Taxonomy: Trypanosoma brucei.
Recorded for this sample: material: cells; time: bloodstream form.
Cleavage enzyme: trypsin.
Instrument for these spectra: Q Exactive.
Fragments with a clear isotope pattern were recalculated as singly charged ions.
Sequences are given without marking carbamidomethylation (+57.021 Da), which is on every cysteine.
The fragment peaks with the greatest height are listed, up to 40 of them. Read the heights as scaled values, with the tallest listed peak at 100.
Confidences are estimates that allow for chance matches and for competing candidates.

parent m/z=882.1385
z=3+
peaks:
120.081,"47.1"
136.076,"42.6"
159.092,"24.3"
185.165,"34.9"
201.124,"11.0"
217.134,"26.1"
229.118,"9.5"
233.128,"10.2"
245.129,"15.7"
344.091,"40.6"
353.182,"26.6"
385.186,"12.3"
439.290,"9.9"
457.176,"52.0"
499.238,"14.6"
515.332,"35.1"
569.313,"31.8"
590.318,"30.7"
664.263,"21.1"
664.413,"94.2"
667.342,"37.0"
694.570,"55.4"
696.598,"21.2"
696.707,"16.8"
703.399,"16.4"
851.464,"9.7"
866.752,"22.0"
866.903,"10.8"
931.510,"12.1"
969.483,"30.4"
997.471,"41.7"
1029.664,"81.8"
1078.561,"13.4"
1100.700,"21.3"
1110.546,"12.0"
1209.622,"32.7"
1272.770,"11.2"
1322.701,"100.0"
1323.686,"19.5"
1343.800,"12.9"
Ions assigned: 590.318 [y6] | 703.399 [y7 +I] | 931.510 [y9 +DI] | 1078.561 [y10 +F] | 1209.622 [b12] | 1322.701 [b13 +I] | 185.165 [a2] | 120.081 [immonium F] | 136.076 [immonium Y]
Interpretation: VLPYSPSHSAGLIPFFDIITAVDGK
Confidence: 90%
Other candidates: none close
Modified residues: none
Calculated monoisotopic mass: 2643.3948 Da
Mass error: -0.4 ppm
Explained intensity: 28%
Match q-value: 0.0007
Protein: Golgi reassembly stacking protein (GRASP homologue), putative (Tb11.02.0260, Q386P4)
Precursor neutral mass: 2643.394 Da